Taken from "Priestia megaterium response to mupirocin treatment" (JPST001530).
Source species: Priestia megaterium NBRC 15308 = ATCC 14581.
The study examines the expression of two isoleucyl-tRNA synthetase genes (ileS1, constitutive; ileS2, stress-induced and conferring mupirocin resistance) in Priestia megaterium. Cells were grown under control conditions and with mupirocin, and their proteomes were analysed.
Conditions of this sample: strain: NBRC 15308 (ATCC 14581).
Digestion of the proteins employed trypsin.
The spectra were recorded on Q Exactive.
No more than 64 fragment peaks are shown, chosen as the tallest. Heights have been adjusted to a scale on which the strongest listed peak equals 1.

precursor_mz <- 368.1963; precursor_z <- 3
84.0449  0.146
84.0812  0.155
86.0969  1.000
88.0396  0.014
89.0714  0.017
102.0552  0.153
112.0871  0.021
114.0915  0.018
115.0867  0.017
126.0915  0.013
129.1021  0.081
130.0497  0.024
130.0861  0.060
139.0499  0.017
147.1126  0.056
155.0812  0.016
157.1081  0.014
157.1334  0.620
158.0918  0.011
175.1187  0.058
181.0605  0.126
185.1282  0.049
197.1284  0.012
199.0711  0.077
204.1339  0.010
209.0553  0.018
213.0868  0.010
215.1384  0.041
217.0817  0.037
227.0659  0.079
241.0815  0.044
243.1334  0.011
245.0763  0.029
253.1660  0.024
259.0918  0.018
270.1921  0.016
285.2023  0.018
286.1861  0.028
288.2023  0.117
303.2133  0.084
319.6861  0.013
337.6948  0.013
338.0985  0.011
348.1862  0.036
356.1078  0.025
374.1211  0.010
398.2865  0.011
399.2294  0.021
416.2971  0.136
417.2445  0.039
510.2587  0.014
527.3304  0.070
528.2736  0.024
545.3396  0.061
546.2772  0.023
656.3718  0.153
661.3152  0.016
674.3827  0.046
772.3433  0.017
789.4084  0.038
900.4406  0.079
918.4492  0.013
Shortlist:
  AIEDEEIRK: 99%
Modified residues: none | Formula: C46H79N13O18 | Calculated monoisotopic mass: 1101.5666 Da | Precursor error: +0.4 ppm | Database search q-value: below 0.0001 | Protein match: Cobalamin-independent methionine synthase MetE C-terminal/archaeal domain-containing protein (BG04_1726, A0A0B6AI05) | Residues: 43-51 | Organism: Priestia megaterium | Precursor neutral mass: 1101.567 Da | Order taken from the database: A1-I2
Peaks accounted for:
84.0449,imm E-H2O
84.0812,imm K-NH3
86.0969,imm L/I
88.0396,imm D
102.0552,imm E
112.0871,imm R-NH3
129.1021,y1-H2O+
130.0861,y1-NH3+
147.1126,y1+
157.1334,a2+
185.1282,b2+
215.1384,int. IE-CO
217.0817,int. ED-CO
227.0659,int. ED-H2O
241.0815,int. EE-H2O
243.1334,int. IE
245.0763,int. ED
259.0918,int. EE
270.1921,int. IR
285.2023,y2-H2O+
286.1861,y2-NH3+
303.2133,y2+
337.6948,y5++
356.1078,int. EDE-H2O
374.1211,int. EDE
398.2865,y3-H2O+
416.2971,y3+
527.3304,y4-H2O+
528.2736,int. EEIR
545.3396,y4+
656.3718,y5-H2O+
674.3827,y5+
789.4084,y6+
900.4406,y7-H2O+
918.4492,y7+